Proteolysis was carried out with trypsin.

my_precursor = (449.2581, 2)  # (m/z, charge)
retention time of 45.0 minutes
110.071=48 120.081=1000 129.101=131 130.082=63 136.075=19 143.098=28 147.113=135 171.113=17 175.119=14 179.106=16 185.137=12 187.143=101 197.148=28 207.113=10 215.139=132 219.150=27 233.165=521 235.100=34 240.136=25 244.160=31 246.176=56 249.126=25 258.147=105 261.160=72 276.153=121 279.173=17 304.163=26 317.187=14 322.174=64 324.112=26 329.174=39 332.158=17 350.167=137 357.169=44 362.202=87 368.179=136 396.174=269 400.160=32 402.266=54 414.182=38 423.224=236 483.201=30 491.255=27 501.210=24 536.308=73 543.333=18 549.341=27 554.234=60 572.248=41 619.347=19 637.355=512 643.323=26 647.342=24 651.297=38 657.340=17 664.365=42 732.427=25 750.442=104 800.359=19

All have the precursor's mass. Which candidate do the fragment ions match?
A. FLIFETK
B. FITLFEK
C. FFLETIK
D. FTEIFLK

Answer: B

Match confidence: 0.99
Assigned peaks: y1 at 147.11; y2 at 276.15; y3 at 423.22; y4 at 536.31; y5 at 637.36; y6 at 750.44; b2 at 261.16; y1-H2O at 129.10; y2-H2O at 258.15; y5-H2O at 619.35; y6-H2O at 732.43; a2 at 233.17; int IT-CO at 187.14; int IT at 215.14; immonium F at 120.08
Looks chimeric with: DFHTAIDFGVVK/3 at m/z 450.24, with b3 at 400.16; b4 at 501.21; y5 at 549.34; b5 at 572.25; y6 at 664.37; b7 at 800.36